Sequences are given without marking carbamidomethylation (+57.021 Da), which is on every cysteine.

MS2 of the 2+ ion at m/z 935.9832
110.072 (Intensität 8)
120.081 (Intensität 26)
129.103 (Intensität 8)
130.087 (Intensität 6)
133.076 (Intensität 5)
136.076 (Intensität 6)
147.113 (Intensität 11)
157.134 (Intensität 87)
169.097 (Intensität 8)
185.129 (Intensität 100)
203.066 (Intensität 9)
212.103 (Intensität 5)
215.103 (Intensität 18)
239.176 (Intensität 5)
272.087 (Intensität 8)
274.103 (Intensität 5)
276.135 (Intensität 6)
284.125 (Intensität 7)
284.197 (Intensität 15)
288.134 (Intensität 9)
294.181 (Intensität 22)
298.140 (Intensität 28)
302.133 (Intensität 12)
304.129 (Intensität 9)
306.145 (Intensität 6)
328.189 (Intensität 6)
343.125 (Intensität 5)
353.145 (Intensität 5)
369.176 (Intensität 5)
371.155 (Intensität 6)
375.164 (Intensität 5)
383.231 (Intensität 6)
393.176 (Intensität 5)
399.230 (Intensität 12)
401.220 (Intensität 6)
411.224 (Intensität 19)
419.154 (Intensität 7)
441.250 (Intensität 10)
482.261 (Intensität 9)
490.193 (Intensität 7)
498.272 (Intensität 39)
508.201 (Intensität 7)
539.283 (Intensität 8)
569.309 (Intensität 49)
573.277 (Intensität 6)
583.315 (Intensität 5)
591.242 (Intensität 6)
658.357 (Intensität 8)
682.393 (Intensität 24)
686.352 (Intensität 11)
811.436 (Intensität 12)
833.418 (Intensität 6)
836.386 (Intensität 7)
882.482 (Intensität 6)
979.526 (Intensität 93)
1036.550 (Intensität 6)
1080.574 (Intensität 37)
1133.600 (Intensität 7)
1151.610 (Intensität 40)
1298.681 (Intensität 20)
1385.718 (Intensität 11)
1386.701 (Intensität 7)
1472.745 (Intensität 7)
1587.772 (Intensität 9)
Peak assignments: b2 185.129; y9 979.526; a2 157.134; y5 569.309; y11 1151.610; y4 498.272; y10 1080.574; internal-PAE 298.140; immonium F 120.081; y6 682.393; y2 294.181; y12 1298.681; internal-PAEI 411.224; internal-VD 215.103; b3 284.197; y7 811.436; internal-VDS 302.133; y13 1385.718; y1 147.113; y3 441.250; internal-PAEIA 482.261; internal-SFA-H2O 288.134; y15 1587.772; internal-DS 203.066; y1-H2O 129.103; internal-PAEIAG 539.283; internal-PA 169.097; y14 1472.745; internal-VDS-H2O 284.125; y11-H2O 1133.600; y1-NH3 130.087; internal-AGF 276.135; internal-IVD 328.189; internal-SFA 306.145; internal-SSFA 393.176
Proposed sequence: AIVDSSFATPAEIAGFFK
Estimated probability: 0.99
Calculated monoisotopic mass: 1869.9513 Da
Matched intensity: 80%
Backbone bonds with an ion: 15 of 17
Order taken from the database: A1-I2, P10-A11

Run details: The sample originates from Methylomonas sp. Recorded for this sample: strain: DH-1; material: cells; medium: nitrate mineral salts medium with 20% methane. The enzyme used for digestion was trypsin. Spectra were acquired by HCD fragmentation; the instrument was Q Exactive Plus.